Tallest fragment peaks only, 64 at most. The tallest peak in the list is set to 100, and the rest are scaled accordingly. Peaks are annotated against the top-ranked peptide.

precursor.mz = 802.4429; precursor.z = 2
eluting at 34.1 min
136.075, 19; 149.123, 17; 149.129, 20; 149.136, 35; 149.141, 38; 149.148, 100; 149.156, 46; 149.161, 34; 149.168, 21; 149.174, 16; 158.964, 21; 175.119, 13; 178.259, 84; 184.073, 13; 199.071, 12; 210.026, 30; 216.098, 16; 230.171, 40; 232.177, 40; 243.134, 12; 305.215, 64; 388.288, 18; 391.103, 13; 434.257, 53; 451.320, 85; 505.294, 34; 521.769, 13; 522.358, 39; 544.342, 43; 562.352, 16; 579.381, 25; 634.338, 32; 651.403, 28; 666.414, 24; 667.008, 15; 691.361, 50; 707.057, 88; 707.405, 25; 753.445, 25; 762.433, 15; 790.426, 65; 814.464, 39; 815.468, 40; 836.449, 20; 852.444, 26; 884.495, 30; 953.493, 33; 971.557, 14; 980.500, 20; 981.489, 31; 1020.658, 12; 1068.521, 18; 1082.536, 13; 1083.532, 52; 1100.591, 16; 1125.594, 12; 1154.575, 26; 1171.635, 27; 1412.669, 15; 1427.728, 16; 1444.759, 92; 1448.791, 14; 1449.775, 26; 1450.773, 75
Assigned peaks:
- 136.08: Y immonium
- 305.22: cleaved tag
- 434.26: b1
- 451.32: y1
- 505.29: b2
- 522.36: y2
- 634.34: b3
- 651.40: y3
- 691.36: b4
- 762.43: a5
- 790.43: b5
- 814.46: y4
- 815.47: y4 isotope
- 953.49: b6
- 1082.54: b7
Interpretation: [+304.2071]-EAEGVYEAK[+304.2071], secure, 99%
Error: -2.4 ppm | Intensity explained: 29% | Organism: Mus musculus | Order taken from the database: none

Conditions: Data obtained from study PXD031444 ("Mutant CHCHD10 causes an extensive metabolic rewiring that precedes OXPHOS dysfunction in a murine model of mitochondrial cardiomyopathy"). The sample analysed here came from Mus musculus. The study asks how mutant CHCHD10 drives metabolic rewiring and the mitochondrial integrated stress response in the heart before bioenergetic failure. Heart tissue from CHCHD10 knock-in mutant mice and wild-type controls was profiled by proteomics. Sample details: material: heart. Cleaved with trypsin. Instrument and fragmentation method: Orbitrap Fusion Lumos, HCD.